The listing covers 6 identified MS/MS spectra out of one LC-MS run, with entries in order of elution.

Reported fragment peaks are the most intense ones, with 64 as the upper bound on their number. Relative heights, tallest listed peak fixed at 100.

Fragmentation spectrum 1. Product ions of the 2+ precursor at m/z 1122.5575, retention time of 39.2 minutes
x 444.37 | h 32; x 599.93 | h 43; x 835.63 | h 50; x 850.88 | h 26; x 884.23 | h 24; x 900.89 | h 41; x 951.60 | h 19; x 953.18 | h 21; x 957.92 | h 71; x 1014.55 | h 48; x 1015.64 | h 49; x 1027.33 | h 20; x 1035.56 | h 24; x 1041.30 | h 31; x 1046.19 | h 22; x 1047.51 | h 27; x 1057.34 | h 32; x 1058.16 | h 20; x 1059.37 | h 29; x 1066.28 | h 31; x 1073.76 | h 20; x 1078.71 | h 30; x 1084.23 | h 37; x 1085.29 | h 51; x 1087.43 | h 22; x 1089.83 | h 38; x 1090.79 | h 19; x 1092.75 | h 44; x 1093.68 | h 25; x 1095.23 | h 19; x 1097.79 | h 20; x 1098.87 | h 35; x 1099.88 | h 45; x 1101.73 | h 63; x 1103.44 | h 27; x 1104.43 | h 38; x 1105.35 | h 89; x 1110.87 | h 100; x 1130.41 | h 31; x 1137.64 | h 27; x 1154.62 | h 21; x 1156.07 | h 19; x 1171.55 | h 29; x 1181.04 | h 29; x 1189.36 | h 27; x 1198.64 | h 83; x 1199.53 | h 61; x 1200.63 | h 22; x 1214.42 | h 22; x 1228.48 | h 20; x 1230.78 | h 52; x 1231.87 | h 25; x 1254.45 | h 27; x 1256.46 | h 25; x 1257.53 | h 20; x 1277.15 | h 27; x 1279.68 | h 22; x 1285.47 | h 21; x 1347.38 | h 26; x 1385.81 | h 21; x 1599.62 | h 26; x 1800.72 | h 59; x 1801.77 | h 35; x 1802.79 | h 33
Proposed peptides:
1. TVEYHRLDQNVNEAMPSLK, 0.90
Fragment ions: y16^2 = 957.92, b15 = 1800.72, y11 = 1230.78, b14^2 = 835.63, b8 = 1014.55, b15+i = 1801.77, y4 = 444.37, y11+i = 1231.87, b10 = 1256.46, b10+i = 1257.53

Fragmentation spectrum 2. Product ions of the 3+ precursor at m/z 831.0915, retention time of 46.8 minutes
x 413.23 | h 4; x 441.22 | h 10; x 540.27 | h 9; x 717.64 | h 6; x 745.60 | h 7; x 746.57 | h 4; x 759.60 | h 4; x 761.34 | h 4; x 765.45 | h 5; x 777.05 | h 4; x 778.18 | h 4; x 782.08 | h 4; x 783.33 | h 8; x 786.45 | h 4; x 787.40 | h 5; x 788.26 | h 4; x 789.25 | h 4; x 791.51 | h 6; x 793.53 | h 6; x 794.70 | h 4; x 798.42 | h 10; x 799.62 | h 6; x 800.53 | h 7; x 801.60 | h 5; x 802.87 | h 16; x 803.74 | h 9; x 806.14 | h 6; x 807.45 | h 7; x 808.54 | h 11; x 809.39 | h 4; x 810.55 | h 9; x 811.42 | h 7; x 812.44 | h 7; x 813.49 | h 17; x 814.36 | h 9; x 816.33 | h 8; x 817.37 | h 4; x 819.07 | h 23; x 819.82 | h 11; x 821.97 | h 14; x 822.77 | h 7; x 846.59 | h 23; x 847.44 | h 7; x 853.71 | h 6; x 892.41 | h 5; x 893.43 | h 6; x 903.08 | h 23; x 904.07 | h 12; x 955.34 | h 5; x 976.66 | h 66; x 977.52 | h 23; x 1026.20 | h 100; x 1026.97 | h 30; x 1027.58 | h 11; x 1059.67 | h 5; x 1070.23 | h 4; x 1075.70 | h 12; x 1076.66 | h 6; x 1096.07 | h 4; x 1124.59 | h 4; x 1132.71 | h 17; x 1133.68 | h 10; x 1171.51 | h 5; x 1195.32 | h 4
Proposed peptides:
1. LNNVVFLSDTGTNINC[Carbamidomethyl]QATKGPK, 0.90
Fragment ions: y19^2 = 1026.20, y18^2 = 976.66, y16^2 = 846.59, y17^2 = 903.08, y21^2 = 1132.71, y15^2 = 802.87, y20^2 = 1075.70, b4 = 441.22, b5 = 540.27, b7 = 800.53, b20^2 = 1096.07

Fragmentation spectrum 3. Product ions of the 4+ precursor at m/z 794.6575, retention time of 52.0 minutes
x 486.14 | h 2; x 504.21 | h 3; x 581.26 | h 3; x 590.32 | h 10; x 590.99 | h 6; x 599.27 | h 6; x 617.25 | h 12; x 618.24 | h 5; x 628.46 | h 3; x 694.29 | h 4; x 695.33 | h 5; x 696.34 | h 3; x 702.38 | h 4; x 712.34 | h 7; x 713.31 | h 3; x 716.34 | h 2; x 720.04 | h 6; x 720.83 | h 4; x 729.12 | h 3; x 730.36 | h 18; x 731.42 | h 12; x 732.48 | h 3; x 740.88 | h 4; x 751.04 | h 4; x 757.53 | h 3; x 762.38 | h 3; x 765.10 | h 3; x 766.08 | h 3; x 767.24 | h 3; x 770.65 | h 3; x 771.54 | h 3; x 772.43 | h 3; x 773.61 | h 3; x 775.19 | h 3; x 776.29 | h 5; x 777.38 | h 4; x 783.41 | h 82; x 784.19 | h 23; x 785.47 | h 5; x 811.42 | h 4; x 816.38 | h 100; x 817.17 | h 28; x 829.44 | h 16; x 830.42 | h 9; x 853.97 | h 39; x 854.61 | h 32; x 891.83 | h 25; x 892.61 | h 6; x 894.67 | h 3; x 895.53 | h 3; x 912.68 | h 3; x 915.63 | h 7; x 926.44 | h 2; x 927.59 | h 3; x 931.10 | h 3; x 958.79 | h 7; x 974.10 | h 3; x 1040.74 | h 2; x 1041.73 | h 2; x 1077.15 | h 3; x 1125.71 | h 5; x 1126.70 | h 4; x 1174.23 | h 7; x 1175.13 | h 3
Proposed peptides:
1. SSEEALIVPPDAVAVDC[Carbamidomethyl]KDPGDVVPVGQRR, 0.90
Fragment ions: y23^3 = 816.38, y22^3 = 783.41, y24^3 = 853.97, y25^3 = 891.83, b7 = 730.36, b8 = 829.44, b6 = 617.25, y11^2 = 590.32, b8+i = 830.42, b6+i = 618.24, b5 = 504.21, b9 = 926.44

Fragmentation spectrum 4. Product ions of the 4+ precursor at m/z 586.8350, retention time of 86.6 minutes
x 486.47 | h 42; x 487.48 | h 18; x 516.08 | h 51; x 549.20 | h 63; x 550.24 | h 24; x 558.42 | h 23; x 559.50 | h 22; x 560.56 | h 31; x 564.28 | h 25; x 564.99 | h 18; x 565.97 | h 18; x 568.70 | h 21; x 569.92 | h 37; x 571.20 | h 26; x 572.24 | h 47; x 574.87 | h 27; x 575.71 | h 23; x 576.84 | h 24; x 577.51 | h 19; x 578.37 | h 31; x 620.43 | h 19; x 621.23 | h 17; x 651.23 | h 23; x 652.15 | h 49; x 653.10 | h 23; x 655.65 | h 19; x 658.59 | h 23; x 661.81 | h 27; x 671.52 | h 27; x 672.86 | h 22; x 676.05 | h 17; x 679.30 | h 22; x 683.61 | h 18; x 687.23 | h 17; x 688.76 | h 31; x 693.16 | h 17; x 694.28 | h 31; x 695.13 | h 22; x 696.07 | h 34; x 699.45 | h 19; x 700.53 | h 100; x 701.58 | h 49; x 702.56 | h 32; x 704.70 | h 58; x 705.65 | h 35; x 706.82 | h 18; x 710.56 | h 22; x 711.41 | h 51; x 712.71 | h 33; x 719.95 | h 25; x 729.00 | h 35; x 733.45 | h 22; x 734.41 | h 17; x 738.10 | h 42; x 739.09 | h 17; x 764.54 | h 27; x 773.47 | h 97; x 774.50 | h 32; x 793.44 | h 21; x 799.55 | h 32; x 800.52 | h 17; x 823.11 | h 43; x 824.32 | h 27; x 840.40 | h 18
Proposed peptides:
1. TLC[Carbamidomethyl]GLDESKAQLSAAVLTLLIK, 0.90
Fragment ions: y6 = 700.53, b15^2 = 773.47, y6+i = 701.58, b16^2 = 823.11, y4 = 486.47, b14^2 = 738.10, y7 = 799.55, y4+i = 487.48, y7+i = 800.52

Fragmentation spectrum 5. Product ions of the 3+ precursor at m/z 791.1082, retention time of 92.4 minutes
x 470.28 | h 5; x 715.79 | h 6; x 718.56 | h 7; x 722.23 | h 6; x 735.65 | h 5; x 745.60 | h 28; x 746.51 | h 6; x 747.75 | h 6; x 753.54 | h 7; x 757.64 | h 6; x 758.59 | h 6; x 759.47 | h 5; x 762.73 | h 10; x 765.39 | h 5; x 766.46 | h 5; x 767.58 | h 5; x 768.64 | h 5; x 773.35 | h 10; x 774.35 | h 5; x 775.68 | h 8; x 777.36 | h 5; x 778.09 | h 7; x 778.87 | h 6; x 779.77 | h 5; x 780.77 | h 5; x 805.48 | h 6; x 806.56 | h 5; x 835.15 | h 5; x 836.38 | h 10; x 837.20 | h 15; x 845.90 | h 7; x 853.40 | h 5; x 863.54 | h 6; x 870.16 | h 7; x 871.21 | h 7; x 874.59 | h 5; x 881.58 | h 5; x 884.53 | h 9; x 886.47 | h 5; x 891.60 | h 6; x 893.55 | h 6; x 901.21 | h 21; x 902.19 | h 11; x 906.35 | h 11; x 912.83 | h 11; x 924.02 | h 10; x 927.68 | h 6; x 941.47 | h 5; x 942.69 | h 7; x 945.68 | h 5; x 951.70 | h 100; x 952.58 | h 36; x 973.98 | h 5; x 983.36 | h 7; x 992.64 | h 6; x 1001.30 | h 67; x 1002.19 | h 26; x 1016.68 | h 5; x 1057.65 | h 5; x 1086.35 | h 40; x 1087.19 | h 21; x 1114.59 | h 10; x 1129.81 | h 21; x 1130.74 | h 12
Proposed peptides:
1. ISGLVTEVESLTDAVQALGNKVK, 0.90
Fragment ions: y18^2 = 951.70, y19^2 = 1001.30, y21^2 = 1086.35, y22^2 = 1129.81, y17^2 = 901.21, y16^2 = 836.38, y20^2 = 1057.65

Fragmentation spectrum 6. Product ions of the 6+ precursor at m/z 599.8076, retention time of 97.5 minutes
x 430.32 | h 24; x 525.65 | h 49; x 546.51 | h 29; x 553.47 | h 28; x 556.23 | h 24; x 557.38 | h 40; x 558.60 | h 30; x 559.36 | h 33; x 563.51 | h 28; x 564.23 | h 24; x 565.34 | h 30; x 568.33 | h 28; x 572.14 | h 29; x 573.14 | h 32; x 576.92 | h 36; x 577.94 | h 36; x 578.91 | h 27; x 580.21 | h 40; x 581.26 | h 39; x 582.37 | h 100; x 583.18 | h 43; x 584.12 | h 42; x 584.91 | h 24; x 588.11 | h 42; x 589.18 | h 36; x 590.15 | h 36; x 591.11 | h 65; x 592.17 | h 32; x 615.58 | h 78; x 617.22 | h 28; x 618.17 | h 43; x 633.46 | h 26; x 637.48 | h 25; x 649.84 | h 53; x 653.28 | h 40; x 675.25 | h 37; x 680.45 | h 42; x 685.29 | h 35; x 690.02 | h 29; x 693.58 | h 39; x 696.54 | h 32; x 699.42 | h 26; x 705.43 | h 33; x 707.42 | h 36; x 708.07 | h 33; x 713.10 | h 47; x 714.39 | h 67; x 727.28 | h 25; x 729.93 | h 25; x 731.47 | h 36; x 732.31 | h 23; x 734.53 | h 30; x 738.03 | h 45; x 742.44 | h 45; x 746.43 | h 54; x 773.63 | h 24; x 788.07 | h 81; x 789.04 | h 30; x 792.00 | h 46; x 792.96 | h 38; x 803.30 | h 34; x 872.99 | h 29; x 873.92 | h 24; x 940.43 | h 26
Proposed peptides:
1. FQSAAIGALQEASEAYLVGLFEDTNLC[Carbamidomethyl]AIHAKR, 0.90
Fragment ions: b8 = 746.43, b6 = 618.17, b7 = 675.25, y15^2 = 872.99

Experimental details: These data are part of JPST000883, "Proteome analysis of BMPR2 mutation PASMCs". The material is from Mus musculus. Conditions of this sample: material: pulmonary artery smooth muscle cells; treatment: hypoxia. Protease for the digest: trypsin. Instrument | Orbitrap Fusion ETD. Expect fragment mass errors of up to 0.5 m/z.